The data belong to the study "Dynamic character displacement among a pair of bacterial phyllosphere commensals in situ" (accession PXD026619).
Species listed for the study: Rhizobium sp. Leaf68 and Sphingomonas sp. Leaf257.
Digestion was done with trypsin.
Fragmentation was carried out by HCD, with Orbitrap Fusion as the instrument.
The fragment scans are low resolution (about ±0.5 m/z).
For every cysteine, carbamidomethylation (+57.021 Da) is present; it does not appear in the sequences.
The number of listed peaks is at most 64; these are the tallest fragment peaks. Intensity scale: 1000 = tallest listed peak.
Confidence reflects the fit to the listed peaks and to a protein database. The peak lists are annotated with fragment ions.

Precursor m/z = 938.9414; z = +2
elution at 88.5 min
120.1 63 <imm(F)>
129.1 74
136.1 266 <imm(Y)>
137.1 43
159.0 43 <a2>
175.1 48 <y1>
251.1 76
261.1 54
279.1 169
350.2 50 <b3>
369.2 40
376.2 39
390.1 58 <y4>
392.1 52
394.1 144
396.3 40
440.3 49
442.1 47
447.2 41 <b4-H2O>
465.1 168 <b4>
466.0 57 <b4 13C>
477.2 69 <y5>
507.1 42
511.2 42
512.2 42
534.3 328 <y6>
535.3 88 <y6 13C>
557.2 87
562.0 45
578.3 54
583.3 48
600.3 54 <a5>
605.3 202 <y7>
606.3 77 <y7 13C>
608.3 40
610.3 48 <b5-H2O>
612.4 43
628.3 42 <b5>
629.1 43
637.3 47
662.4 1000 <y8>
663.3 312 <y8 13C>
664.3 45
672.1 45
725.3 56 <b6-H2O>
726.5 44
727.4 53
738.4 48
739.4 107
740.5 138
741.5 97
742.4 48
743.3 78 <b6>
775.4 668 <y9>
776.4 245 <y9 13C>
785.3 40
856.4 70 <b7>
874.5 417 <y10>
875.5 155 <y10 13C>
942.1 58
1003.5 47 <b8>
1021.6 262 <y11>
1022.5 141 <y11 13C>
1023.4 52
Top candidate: ADYDYDLFVIGAGSGGTR (confidence 99%)
Calculated monoisotopic mass: 1875.8639 Da; Intensity explained: 71%; Backbone bonds with an ion: 13 of 17; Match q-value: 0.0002